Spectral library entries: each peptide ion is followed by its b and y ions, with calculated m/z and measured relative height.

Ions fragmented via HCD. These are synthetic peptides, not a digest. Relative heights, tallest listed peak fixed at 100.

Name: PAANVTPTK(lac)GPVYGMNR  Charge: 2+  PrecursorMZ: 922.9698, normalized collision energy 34
169.097	13	b2
175.119	27	y1
240.134	18	b3
289.162	2	y2
354.177	29	b4
453.246	13	b5
477.224	5	y4
554.293	5	b6
640.287	6	y5
646.327	5	y11++
836.408	10	y7
874.443	23	y16++
893.430	20	y8
1093.546	7	y9
1194.594	7	y10
1291.646	100	y11
1392.694	42	y12
1491.762	9	y13
1605.805	5	y14
1676.842	3	y15

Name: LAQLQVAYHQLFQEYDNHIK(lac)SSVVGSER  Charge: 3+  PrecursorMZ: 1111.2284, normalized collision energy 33
175.119	28	y1
185.128	11	b2
313.187	76	b3
426.271	15	b4
448.215	31	y4
547.283	19	y5
554.330	12	b5
635.841	18	y11++
646.352	13	y6
653.398	7	b6
692.863	10	y12++
724.435	8	b7
733.384	22	y7
820.416	55	y8
887.499	5	b8
896.429	4	y15++
1020.532	100	y9
1024.557	8	b9
1033.993	9	y17++
1090.535	12	y18++
1100.035	11	b18++
1133.616	51	y10
1152.616	10	b10
1154.564	12	y19++
1223.093	29	y20++
1265.700	6	b11
1270.675	17	y11
1304.625	12	y21++
1340.144	27	y22++
1384.718	20	y12
1389.678	20	y23++
1412.769	8	b12
1453.707	7	y24++
1499.745	9	y13
1791.851	7	y15
1919.909	5	y16
1947.960	10	b16

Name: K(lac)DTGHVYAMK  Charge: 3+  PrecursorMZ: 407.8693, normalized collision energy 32
147.113	100	y1
256.630	4	y4++
278.153	33	y2
306.143	30	b5++
316.150	16	b2
349.190	28	y3
355.677	13	b6++
374.694	7	y6++
403.205	30	y7++
437.209	23	b7++
453.729	23	y8++
472.727	17	b8++
474.219	10	b4
511.242	42	y9++
512.254	43	y4
538.247	1	b9++
611.322	48	y5
710.347	8	b6
873.410	4	b7
944.447	16	b8

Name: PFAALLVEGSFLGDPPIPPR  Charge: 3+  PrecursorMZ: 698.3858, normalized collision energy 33
175.119	26	y1
185.116	3	y3++
245.128	8	b2
272.172	10	y2
316.166	4	b3
369.224	100	y3
387.203	3	b4
482.309	5	y4
579.361	2	y5
598.327	4	y11++

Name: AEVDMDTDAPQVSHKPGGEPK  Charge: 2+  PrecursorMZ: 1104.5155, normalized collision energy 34
201.087	43	b2
244.166	50	y2
415.182	24	b4
584.304	100	y6
666.357	11	y13++
712.399	24	y7
936.490	38	y9
1004.476	29	y19++
1260.670	54	y12
1331.707	27	y13